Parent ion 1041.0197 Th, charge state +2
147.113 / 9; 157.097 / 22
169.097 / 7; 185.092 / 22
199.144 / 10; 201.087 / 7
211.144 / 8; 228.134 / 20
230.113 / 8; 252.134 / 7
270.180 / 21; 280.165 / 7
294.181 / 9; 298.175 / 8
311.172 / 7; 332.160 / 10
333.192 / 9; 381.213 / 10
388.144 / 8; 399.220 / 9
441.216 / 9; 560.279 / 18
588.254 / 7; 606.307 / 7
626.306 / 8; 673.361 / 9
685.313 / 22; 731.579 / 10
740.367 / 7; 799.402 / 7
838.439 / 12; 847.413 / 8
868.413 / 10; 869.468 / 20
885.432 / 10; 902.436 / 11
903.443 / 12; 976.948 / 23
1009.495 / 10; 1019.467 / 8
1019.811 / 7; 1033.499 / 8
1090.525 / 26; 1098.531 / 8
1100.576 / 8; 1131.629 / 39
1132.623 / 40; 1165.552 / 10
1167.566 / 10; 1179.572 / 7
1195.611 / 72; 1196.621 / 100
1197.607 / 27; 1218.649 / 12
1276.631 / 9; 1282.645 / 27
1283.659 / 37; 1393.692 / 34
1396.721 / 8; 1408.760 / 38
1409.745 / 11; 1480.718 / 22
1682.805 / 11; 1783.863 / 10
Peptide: none found
Observed mass: 2080.025 Da

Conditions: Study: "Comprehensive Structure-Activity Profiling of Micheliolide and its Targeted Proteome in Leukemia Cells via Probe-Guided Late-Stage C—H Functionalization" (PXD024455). Sample: Homo sapiens. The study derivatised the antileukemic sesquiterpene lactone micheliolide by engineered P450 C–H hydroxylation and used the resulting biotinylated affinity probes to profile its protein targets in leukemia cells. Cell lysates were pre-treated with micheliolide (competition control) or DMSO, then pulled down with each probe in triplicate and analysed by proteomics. Conditions of this sample: strain: M9-ENL1; material: cell lysate; extract: neutravidin pull-down with biotinylated micheliolide probe. Protease: trypsin. Spectra were recorded on Q Exactive Plus using HCD fragmentation.